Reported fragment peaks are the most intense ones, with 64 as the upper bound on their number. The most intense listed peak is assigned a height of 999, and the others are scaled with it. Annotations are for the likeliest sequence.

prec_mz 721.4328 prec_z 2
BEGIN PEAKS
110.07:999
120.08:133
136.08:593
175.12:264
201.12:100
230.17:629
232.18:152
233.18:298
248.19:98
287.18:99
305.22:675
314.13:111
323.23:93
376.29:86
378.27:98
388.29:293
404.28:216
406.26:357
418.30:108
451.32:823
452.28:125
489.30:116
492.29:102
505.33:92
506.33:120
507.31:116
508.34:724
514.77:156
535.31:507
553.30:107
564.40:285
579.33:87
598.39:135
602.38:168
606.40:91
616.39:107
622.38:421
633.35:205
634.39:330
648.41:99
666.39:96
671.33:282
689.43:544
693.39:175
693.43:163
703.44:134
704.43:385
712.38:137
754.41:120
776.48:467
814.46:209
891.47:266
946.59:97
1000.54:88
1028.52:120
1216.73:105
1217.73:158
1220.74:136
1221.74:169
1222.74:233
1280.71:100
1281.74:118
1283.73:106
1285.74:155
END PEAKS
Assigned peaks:
- y1, 451.32
- y2, 564.40
- y4, 776.48
- b1, 406.26
- b2, 553.30
- b3, 666.39
- b2-CH4SO, 489.30
- b3-CH4SO, 602.38
- b5-CH4SO, 814.46
- a1, 378.27
- prec-CH4SO++, 689.43
- tag ion, 305.22
Assignment: [TMTpro]-TM[Oxidation]LPDLK[TMTpro] (confidence 98%)
Calculated monoisotopic mass: 1440.8507 Da
Error: +0.2 ppm
Share of listed intensity explained: 27%
Bonds covered: 5 of 6
Neutral mass: 1440.851 Da

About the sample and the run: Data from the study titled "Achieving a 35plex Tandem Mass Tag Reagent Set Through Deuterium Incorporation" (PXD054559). The sample comes from Homo sapiens. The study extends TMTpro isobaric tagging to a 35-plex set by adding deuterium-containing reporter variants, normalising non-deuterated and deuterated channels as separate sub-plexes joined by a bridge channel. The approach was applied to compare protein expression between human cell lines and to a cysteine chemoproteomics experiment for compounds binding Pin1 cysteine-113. Sample conditions: material: cells. Proteins were proteolysed with trypsin. The fragmentation method was HCD.